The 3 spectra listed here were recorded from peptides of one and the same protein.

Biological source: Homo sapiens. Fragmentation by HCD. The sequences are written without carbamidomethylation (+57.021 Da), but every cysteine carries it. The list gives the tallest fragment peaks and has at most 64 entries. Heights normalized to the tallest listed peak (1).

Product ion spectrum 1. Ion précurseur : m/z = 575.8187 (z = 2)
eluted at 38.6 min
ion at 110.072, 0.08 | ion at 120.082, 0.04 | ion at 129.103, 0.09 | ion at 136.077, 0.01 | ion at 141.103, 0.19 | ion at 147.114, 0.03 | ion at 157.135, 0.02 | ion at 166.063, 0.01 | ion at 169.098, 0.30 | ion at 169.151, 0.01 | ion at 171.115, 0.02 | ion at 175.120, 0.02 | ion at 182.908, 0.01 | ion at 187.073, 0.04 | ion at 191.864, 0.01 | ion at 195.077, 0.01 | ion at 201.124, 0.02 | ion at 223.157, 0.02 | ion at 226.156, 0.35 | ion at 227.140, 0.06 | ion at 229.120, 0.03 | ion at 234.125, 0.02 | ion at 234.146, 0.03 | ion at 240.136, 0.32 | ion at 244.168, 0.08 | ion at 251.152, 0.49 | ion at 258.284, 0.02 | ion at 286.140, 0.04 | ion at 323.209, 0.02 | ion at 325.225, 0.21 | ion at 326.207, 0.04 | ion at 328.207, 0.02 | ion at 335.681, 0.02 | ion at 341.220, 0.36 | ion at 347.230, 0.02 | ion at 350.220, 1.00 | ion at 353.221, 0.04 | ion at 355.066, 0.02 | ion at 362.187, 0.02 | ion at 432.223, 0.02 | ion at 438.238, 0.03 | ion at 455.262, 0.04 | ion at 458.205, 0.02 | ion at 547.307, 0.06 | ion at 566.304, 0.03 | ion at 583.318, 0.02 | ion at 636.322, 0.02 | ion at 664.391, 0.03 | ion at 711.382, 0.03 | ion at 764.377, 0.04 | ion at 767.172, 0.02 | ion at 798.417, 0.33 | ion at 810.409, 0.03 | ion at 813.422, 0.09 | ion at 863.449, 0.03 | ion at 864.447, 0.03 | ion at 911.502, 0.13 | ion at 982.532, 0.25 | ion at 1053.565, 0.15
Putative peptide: PAAISQQNPPK (99%)
Annotated peaks: 341.220: y3; 226.156: y2-H2O; 798.417: y7; 240.136: b3; 169.098: b2; 982.532: y9; 325.225: a4; 141.103: a2; 1053.565: y10; 911.502: y8; 129.103: y1-H2O; 244.168: y2; 227.140: y2-NH3; 353.221: b4; 455.262: y4; 711.382: y6; 810.409: b8; 438.238: y4-NH3; 147.114: y1; 566.304: y5-NH3; 323.209: y3-H2O; 583.318: y5; 458.205: internal SQQN; 201.124: internal IS

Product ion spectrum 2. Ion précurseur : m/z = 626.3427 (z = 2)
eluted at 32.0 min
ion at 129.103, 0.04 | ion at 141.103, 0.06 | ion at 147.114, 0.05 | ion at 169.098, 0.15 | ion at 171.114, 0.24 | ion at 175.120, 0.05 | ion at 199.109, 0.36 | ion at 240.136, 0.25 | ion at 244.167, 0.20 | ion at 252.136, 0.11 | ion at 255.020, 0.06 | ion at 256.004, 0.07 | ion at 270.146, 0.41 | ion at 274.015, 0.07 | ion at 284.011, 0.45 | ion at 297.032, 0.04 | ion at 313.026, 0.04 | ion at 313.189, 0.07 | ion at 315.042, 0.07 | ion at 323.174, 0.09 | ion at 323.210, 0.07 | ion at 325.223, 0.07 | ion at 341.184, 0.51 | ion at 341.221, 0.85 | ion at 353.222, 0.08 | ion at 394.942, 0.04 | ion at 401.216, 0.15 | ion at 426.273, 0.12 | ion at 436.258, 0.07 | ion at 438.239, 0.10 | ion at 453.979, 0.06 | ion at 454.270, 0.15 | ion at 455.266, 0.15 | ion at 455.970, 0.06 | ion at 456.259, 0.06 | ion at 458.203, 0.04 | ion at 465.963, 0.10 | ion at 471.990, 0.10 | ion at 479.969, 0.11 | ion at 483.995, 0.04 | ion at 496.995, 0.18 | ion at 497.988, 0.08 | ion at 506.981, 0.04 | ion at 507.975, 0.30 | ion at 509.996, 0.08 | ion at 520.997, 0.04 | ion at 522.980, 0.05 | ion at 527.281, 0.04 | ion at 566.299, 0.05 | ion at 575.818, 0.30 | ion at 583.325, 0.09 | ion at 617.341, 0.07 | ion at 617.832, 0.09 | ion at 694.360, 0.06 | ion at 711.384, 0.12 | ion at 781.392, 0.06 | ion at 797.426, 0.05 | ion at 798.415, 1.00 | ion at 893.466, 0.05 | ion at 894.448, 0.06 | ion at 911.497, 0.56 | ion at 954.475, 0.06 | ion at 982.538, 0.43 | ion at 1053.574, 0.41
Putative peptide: TPAAISQQNPPK (99%)
Annotated peaks: 798.415: y7; 341.221: y3; 911.497: y8; 341.184: b4; 982.538: y9; 270.146: b3; 1053.574: y10; 199.109: b2; 575.818: y11 2+; 240.136: internal PAA; 171.114: a2; 244.167: y2; 454.270: b5; 455.266: y4; 169.098: internal PA; 711.384: y6; 426.273: a5; 252.136: b3-H2O; 438.239: y4-NH3; 583.325: y5; 323.174: b4-H2O; 617.832: precursor-NH3 2+; 353.222: internal PAAI; 313.189: a4; 617.341: precursor-H2O 2+; 436.258: b5-H2O; 323.210: y3-H2O; 694.360: y6-NH3; 781.392: y7-NH3; 456.259: y8 2+; 141.103: internal PA-CO; 566.299: y5-NH3; 797.426: b8; 147.114: y1; 129.103: y1-H2O; 458.203: internal SQQN

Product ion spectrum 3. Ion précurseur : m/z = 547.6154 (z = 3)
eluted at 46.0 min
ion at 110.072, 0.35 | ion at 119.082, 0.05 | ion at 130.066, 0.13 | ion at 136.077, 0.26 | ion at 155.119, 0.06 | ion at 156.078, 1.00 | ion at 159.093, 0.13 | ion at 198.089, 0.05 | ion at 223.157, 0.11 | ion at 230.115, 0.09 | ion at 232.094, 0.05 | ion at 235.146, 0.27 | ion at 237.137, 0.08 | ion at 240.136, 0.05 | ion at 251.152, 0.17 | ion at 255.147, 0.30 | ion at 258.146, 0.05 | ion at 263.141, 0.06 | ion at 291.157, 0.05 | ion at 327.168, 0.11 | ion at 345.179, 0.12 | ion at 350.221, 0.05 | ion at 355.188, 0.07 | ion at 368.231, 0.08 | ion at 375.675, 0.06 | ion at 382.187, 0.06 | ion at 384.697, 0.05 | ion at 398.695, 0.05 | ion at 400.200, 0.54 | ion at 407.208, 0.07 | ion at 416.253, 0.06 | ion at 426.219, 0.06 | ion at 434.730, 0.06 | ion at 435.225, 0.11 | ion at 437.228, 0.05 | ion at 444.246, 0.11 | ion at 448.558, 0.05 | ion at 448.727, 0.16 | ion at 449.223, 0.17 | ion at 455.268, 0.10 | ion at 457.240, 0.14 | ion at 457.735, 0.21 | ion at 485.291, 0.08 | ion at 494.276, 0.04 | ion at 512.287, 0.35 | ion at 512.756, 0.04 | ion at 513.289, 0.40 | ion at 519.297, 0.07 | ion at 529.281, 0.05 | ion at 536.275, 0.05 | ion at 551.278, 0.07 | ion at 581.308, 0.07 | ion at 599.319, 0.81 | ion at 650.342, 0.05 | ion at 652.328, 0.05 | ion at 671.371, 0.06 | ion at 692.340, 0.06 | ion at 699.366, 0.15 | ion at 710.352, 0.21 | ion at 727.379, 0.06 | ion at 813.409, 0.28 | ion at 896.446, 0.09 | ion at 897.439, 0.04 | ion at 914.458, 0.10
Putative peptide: YVHIWNTQSGSLVH (99%)
Annotated peaks: 156.078: y1; 599.319: y6; 400.200: b3; 513.289: b4; 110.072: Imm-H; 512.287: y5; 255.147: y2; 813.409: b6; 235.146: a2; 136.077: Imm-Y; 457.735: b7 2+; 710.352: y7-NH3; 449.223: b7-NH3 2+; 251.152: internal HI; 448.727: b7-H2O 2+; 699.366: b5; 159.093: Imm-W; 345.179: internal SGSL; 223.157: internal HI-CO; 455.268: y4; 914.458: b7; 230.115: internal TQ; 896.446: b7-H2O; 368.231: y3; 237.137: y2-H2O; 485.291: a4; 581.308: y6-H2O; 551.278: internal HIWN; 355.188: y7-H2O 2+; 407.208: b6 2+; 263.141: b2; 671.371: a5; 382.187: b3-H2O; 727.379: y7; 291.157: y6-H2O 2+; 232.094: internal SGS; 398.695: b6-NH3 2+; 258.146: internal GSL; 240.136: internal GSL-H2O; 350.221: y3-H2O; 494.276: y5-H2O; 512.756: b8-H2O 2+; 897.439: b7-NH3

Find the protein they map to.
F-box-like/WD repeat-containing protein TBL1Y (TBL1Y, Q9BQ87).

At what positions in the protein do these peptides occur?
TPAAISQQNPPK (125-136), PAAISQQNPPK (126-136), YVHIWNTQSGSLVH (475-488).

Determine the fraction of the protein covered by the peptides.
The covered part amounts to 26 of 522 residues (5%).